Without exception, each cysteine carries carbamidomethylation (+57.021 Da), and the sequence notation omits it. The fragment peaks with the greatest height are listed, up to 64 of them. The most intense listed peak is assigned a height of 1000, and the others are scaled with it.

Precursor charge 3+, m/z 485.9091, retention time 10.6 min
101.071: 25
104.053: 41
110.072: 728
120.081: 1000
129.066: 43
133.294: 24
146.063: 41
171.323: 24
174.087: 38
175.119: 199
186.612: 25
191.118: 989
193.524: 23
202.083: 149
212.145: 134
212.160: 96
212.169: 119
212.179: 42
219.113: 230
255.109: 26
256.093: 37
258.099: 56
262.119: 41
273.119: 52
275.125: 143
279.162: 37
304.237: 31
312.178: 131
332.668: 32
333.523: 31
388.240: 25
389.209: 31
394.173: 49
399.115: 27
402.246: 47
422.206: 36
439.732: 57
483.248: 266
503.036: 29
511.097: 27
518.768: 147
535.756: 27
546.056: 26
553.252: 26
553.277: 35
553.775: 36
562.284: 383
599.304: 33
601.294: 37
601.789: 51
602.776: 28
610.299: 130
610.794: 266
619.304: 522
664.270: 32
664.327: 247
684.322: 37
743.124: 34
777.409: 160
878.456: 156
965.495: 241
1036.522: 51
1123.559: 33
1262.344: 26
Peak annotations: 175.119 y1 +R; 312.178 y2 +H; 664.327 y5 +TNH; 332.668 y5++; 777.409 y6 +L; 389.209 y6++; 878.456 y7 +T; 439.732 y7++; 965.495 y8 +S; 483.248 y8++; 1036.522 y9 +A; 518.768 y9++; 1123.559 y10 +S; 562.284 y10++; 619.304 y11++ +N; 219.113 b2 +AF; 553.277 y10-H2O++; 553.775 y10-NH3++; 610.299 y11-H2O++; 610.794 y11-NH3++; 684.322 y12-NH3++; 191.118 a2; 174.087 internal NS-CO; 202.083 internal NS; 255.109 internal NSA-H2O; 262.119 internal FN; 273.119 internal NSA; 275.125 internal HH; 110.072 Imm-H; 120.081 Imm-F
Proposed sequence: AFNSASTLTNHHR - very high, 99%
Elemental formula: C61H94N22O20
Precursor mass error: +2.7 ppm
Observed mass: 1454.705 Da

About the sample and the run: The origin of the sample is Homo sapiens. Sample details: strain: U2OS; material: cells; method: Q Exactive HF; fraction: F5. Enzymatic digestion was performed using trypsin. The fragments were produced by HCD.